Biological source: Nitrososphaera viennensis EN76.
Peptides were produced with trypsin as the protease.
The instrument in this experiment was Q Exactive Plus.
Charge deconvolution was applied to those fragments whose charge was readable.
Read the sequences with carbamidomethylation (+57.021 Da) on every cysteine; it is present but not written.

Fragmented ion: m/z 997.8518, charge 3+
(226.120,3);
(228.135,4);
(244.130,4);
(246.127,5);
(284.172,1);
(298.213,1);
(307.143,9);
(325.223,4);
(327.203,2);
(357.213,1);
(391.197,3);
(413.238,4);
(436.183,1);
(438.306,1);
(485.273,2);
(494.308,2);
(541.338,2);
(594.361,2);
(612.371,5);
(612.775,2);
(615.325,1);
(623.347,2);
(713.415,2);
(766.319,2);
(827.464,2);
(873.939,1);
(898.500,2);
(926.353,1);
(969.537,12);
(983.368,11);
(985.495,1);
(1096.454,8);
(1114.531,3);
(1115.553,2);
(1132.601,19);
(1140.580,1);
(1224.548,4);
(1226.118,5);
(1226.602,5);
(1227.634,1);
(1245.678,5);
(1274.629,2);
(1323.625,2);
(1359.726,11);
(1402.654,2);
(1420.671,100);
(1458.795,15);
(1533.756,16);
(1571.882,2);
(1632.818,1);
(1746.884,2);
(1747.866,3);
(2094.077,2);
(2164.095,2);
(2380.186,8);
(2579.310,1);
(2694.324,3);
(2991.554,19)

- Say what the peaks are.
  y2+ 307.143, y3+ 436.183, y6+ 766.319, y7+ 926.353, y8+ 983.368, y9+ 1096.454, y10+ 1224.548, y10++ 612.775, y11+ 1323.625, y12+ 1420.671, y13+ 1533.756, y14+ 1632.818, y15+ 1746.884, y15++ 873.939, y18+ 2094.077, y21+ 2380.186, y22++ 1226.118, y23+ 2579.310, y24+ 2694.324, b3+ 298.213, b4+ 413.238, b5+ 541.338, b6+ 612.371, b7+ 713.415, b7++ 357.213, b8+ 827.464, b9+ 898.500, b10+ 969.537, b10++ 485.273, b11+ 1132.601, b12+ 1245.678, b12++ 623.347, b13+ 1359.726, b14+ 1458.795, b15+ 1571.882, y12-H2O+ 1402.654, b6-H2O+ 594.361, prec+ 2991.554, internal-LN 228.135, internal-DK 244.130, internal-PVK 325.223, internal-LNV 327.203, internal-YLN 391.197, internal-IPVK 438.306

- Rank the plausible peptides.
  LAIDKATNAAYLNVIPVKLGCGSWECK
Conf.: secure
Competing matches: none close

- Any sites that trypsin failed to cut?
  After K5 and K18; 2 in total.

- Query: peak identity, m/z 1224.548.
  That peak, m/z 1224.548, is y10+: the last 10 residues (KLGCGSWECK), charge 1+.